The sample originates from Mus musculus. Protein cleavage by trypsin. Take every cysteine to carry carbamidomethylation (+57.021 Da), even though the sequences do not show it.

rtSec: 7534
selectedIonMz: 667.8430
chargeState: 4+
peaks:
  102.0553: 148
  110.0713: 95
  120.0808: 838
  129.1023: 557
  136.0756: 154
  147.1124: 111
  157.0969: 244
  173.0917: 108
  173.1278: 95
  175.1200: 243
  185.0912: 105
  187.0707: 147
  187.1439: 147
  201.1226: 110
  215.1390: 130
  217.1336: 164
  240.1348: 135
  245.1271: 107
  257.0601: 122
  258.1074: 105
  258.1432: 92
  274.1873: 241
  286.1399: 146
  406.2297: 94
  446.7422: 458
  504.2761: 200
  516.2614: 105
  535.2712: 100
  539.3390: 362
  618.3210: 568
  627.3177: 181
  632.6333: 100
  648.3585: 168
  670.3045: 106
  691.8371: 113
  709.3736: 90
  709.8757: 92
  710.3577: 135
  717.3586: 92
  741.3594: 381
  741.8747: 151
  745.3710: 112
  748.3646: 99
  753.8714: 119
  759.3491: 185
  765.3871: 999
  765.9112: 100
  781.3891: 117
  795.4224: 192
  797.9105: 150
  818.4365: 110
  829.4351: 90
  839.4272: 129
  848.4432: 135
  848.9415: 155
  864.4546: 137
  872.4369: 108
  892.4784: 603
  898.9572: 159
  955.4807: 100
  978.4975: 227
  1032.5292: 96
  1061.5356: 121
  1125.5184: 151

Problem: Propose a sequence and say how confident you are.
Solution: {"VGEATETALTTLVEKM(ox)NVFNTEVR": "very high, 99%"}

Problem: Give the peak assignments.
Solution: 102.0553 [imm E]; 120.0808 [imm F]; 129.1023 [a2]; 157.0969 [b2]; 173.0917 [int. AT]; 175.1200 [y1]; 187.0707 [int. GE]; 187.1439 [int. LT-CO]; 215.1390 [int. LT]; 258.1074 [int. GEA]; 258.1432 [a3]; 274.1873 [y2]; 286.1399 [b3]; 504.2761 [y4]; 618.3210 [y5]; 627.3177 [y10++]; 670.3045 [b7-H2O]; 691.8371 [y11++]; 748.3646 [y6-NH3]; 759.3491 [b8]; 765.3871 [y6]; 765.9112 [y13-CH4SO++]; 797.9105 [y13++]; 839.4272 [y14-H2O++]; 848.4432 [y14++]; 848.9415 [y14++ isotope]; 864.4546 [y7]; 872.4369 [b9]; 898.9572 [y15++]; 955.4807 [b10-H2O]; 978.4975 [y8]; 1032.5292 [y18-H2O++]; 1061.5356 [y9-CH4SO]; 1125.5184 [y9]

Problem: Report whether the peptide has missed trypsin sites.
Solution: 1, namely after K15.

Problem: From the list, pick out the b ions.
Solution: b2, b3, b8 and b9.

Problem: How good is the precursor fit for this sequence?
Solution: The calculated m/z equals 667.8429; accordingly, the error equals +0.1 ppm.